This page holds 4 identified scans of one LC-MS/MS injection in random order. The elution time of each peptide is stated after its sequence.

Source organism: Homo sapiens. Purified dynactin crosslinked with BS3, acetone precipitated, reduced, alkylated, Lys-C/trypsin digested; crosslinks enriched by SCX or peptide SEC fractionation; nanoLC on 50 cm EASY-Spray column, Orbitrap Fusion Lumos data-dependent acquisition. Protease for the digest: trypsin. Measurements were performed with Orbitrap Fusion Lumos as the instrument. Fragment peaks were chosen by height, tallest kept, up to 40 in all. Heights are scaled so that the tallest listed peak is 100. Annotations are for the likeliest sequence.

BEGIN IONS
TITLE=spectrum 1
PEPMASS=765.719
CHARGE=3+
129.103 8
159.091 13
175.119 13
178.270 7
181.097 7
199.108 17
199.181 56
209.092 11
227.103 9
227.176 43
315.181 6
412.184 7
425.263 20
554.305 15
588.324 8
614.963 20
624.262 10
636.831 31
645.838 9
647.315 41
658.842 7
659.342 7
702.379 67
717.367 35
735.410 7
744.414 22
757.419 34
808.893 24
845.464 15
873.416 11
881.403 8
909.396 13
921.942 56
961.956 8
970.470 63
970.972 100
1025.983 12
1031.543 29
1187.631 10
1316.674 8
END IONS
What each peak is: 175.119 -> y1 +R; 425.263 -> y3 +HL; 554.305 -> y4 +E; 717.367 -> y5 +Y; 845.464 -> y6 +K; 1031.543 -> y7 +W; 1187.631 -> y9 +GV; 1316.674 -> y10 +E; 658.842 -> y10++; 808.893 -> y13++ +GQD; 873.416 -> y14++ +E; 921.942 -> y15++ +P; 970.470 -> y16++ +P; 647.315 -> y16+++; 227.176 -> b2 +IL; 961.956 -> y16-NH3++; 1025.983 -> y17-H2O++; 199.181 -> a2; 199.108 -> int. EP-CO; 209.092 -> int. EP-H2O; 227.103 -> int. EP; 315.181 -> int. WK; 412.184 -> int. PEGQ; 624.262 -> int. PPEGQD; 159.091 -> immonium W; 659.342 -> y10++ isotope; 970.972 -> y16++ isotope
Best candidate: ILEPPEGQDEGVWKYEHLR (prob. 0.99)
Eluted at 53.7 min

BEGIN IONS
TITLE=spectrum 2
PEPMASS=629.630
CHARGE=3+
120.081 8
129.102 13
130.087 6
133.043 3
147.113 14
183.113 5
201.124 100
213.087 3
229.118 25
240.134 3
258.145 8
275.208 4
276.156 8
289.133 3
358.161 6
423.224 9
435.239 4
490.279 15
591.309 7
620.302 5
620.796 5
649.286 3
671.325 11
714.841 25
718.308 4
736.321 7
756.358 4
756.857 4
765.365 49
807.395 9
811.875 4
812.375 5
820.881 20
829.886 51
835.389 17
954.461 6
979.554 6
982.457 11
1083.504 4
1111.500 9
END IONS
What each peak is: 147.113 -> y1 +K; 275.208 -> y2 +K; 435.239 -> y3 +C[+57.0215]; 979.554 -> y7; 490.279 -> y7++; 591.309 -> y9++ +SD; 671.325 -> y10++ +C[+57.0215]; 714.841 -> y11++ +S; 765.365 -> y12++ +T; 829.886 -> y13++ +E; 229.118 -> b2 +DL; 358.161 -> b3 +E; 129.102 -> y1-H2O; 130.087 -> y1-NH3; 756.358 -> y12-H2O++; 756.857 -> y12-NH3++; 820.881 -> y13-H2O++; 718.308 -> b12-NH3++; 201.124 -> a2; 289.133 -> int. C[+57.0215]K; 120.081 -> immonium F; 133.043 -> immonium C(cam)
Best candidate: DLETSC[+57.0215]SDIRQFC[+57.0215]KK (prob. 0.99)
Eluted at 40.8 min

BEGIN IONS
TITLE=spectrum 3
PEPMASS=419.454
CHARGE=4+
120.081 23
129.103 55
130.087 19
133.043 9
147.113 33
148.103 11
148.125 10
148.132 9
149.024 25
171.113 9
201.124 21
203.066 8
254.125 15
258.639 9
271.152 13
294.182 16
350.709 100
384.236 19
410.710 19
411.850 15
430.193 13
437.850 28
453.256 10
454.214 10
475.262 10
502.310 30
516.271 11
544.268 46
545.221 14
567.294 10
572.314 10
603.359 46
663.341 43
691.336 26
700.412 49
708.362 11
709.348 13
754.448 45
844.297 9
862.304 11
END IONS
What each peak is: 147.113 -> y1 +K; 502.310 -> y4 +AQR; 603.359 -> y5 +T; 700.412 -> y6 +P; 350.709 -> y6++; 454.214 -> y12+++; 430.193 -> b4; 545.221 -> b5 +D; 862.304 -> b8 +DSD; 129.103 -> y1-H2O; 130.087 -> y1-NH3; 844.297 -> b8-H2O
Best candidate: AKDDDDSDIPTAQRK (prob. 0.99)
Eluted at 20.7 min

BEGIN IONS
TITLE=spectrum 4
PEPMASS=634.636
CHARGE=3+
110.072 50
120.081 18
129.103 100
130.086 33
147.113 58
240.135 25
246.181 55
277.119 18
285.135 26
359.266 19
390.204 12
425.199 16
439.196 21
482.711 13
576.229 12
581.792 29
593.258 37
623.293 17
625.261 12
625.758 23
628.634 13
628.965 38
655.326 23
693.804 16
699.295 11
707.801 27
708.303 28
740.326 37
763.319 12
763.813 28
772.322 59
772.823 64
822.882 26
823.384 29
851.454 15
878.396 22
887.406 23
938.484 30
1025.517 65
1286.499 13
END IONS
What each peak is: 147.113 -> y1 +K; 246.181 -> y2 +V; 359.266 -> y3 +I; 851.454 -> y7; 938.484 -> y8 +S; 1025.517 -> y9 +S; 581.792 -> y10++ +H; 655.326 -> y11++ +F; 822.882 -> y14++ +GYD; 887.406 -> y15++ +E; 593.258 -> b5; 740.326 -> b6 +F; 439.196 -> b7++ +H; 482.711 -> b8++ +S; 707.801 -> b12++; 772.322 -> b13++ +E; 878.396 -> b15++ +IV; 129.103 -> y1-H2O; 130.086 -> y1-NH3; 240.135 -> b2-H2O; 576.229 -> b5-NH3; 625.261 -> b11-H2O++; 625.758 -> b11-NH3++; 763.319 -> b13-H2O++; 763.813 -> b13-NH3++; 628.634 -> p-H2O+++; 628.965 -> p-NH3+++; 277.119 -> int. EF; 285.135 -> int. FH; 390.204 -> int. FEI; 110.072 -> immonium H; 120.081 -> immonium F; 708.303 -> b12++ isotope; 772.823 -> b13++ isotope; 823.384 -> y14++ isotope
Best candidate: KEGYDFHSSSEFEIVK (prob. 0.99)
Eluted at 47.4 min